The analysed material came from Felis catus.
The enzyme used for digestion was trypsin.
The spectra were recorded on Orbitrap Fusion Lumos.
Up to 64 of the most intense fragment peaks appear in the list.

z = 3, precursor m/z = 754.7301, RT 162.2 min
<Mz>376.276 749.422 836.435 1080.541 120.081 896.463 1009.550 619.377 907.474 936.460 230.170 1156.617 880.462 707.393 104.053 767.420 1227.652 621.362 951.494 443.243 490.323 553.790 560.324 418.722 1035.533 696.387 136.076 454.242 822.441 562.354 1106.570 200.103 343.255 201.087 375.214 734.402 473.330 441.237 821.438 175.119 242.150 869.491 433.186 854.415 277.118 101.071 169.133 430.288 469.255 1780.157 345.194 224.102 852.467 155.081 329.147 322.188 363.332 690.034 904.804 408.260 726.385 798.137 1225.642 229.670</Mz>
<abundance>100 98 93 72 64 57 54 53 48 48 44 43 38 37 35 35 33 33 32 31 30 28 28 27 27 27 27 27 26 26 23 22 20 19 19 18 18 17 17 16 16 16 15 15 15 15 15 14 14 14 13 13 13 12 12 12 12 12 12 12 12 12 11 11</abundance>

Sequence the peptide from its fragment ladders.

The precursor appears at m/z 754.7301 with charge 3+; its neutral mass is 2261.168 Da.

Series: y; read from: C-terminus; start: water plus a proton (19.018):
y1 175.119: +156.101 = R
y2 322.188: +147.069 = F
y3 469.255: +147.067 = F
y5 696.387: +227.132 = possibly A + R, or L/I + N, or Q + V
y6 767.420: +71.033 = A
y7 896.463: +129.043 = E
y8 1009.550: +113.087 = L/I
y9 1156.617: +147.067 = F
y10 1227.652: +71.035 = A
From the final y ion to the full peptide (MH+): 1034.52 = an unresolved gap

b ions in order from the N-terminus, measured from a proton (1.007):
b(n) 560.324: +559.317 = an unresolved gap
b(n) 707.393: +147.069 = F
b(n) 836.435: +129.042 = E
b(n) 907.474: +71.039 = A
b(n) 1035.533: +128.059 = Q
b(n) 1106.570: +71.037 = A

These singly charged ions give only part of the sequence: [559.317]FEAQAFLEA[227.132]FFR. Any L could be I.

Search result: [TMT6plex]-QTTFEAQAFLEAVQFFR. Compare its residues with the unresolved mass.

- [TMT6plex]-QTT: calculated 559.317, observed 559.317
- VQ: calculated 227.127, observed 227.132
The whole peptide comes to 2261.168 Da, against 2261.168 measured.

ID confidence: 99%
Interpreted peaks:
ion	m/z
imm. Q	101.071
imm. F	120.081
y1	175.119
tag ion	230.170
y2	322.188
internal EAQ	329.147
y3	469.255
b3	560.324
y5	696.387
b4	707.393
y6	767.420
b5	836.435
y7	896.463
b6	907.474
y8	1009.550
b7	1035.533
b8	1106.570
y9	1156.617
y10	1227.652